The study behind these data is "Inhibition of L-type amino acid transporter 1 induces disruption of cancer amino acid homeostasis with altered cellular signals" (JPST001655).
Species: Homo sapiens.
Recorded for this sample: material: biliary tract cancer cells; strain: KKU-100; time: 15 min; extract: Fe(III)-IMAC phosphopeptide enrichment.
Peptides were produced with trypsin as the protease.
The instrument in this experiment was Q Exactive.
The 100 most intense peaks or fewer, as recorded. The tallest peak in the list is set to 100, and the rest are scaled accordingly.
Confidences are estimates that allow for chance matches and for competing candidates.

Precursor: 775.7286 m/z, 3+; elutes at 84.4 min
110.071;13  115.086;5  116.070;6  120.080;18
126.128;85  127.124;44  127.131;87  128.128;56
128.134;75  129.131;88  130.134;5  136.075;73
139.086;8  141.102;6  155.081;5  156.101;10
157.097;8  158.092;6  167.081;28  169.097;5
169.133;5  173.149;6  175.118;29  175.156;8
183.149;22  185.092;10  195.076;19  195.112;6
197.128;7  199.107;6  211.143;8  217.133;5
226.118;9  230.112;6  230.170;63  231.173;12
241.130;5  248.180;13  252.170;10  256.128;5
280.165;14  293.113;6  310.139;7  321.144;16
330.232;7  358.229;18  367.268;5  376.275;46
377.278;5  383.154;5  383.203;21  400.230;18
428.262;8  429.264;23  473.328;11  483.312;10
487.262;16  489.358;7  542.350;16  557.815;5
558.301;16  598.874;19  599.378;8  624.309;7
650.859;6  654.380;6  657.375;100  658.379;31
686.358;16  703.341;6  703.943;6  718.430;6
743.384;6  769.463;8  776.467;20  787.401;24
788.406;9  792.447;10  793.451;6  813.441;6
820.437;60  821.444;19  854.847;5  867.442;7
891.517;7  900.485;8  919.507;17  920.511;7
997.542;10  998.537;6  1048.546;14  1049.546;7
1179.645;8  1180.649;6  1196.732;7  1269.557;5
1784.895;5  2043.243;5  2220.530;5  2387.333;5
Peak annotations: 126.128 reporter ion, 127.124 reporter ion, 127.131 reporter ion, 128.128 reporter ion, 128.134 reporter ion, 129.131 reporter ion, 130.134 reporter ion, 136.075 immonium Y, 157.097 SP-28 internal, 158.092 y1-17, 167.081 SP-18 internal, 175.118 y1, 183.149 PL-28 internal, 185.092 SP internal, 211.143 PL internal, 226.118 PQ internal, 230.112 TQ internal, 230.170 tag ion, 231.173 tag ion 13C, 256.128 ASP internal, 330.232 a1, 358.229 b1, 383.203 y3-17, 400.230 y3, 429.264 b2, 487.262 y4, 542.350 b3, 558.301 y5, 657.375 b4, 658.379 b4 13C, 686.358 y6, 787.401 y7, 788.406 y7 13C, 792.447 a5, 793.451 a5 13C, 820.437 b5, 821.444 b5 13C, 891.517 a6, 900.485 y8, 919.507 b6, 920.511 b6 13C, 997.542 y9, 998.537 y9 13C, 1048.546 b7, 1049.546 b7 13C, 1179.645 y11-98, 1180.649 y11-98 13C
First choice: [+229.1629]-QALDYVELS[+79.9663]PLTQASPQR - near certain, 99%
Monoisotopic mass: 2324.1616 Da
Intensity explained: 73%
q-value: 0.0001
From protein: TRIO and F-actin-binding protein (TRIOBP, Q9H2D6)
Location: 1941-1958
Taxon: Homo sapiens
Order not shown by the fragments: L8-S9, P16-Q17